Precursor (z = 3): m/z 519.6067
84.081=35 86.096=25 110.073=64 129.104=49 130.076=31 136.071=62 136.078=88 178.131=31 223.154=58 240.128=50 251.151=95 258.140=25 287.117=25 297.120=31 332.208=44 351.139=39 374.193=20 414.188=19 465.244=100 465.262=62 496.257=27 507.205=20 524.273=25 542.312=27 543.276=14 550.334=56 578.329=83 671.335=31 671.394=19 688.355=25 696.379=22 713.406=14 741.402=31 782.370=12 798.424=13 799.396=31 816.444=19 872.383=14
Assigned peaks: y6 (688.36), b2 +HL (251.15), b4 +VD (465.24), b5 +L (578.33), b6 +Y (741.40), y2-18 (258.14), y5-17 (543.28), y6-17 (671.34), y7-18 (798.42), y7-17 (799.40), b3-18 (332.21), a2 (223.15), a5 (550.33), K-17 immonium (84.08), L/I immonium (86.10), H immonium (110.07), Y immonium (136.08)
Proposed sequence: HLVDLYQQQGVEK
Certainty: 90%
Matched intensity: 57%; Cleavages seen: 5 of 12; From protein: Transaldolase A (talA, P0A869); Protein's organism: Escherichia coli; Precursor neutral mass: 1555.798 Da; Order taken from the database: H1-L2, V3-D4, Q8-K13

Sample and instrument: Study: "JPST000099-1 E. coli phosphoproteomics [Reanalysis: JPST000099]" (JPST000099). The sample material stems from Escherichia coli. Experimental condition: extract: phosphopeptide enrichment. The proteins had been digested by trypsin. Measured on TripleTOF 5600.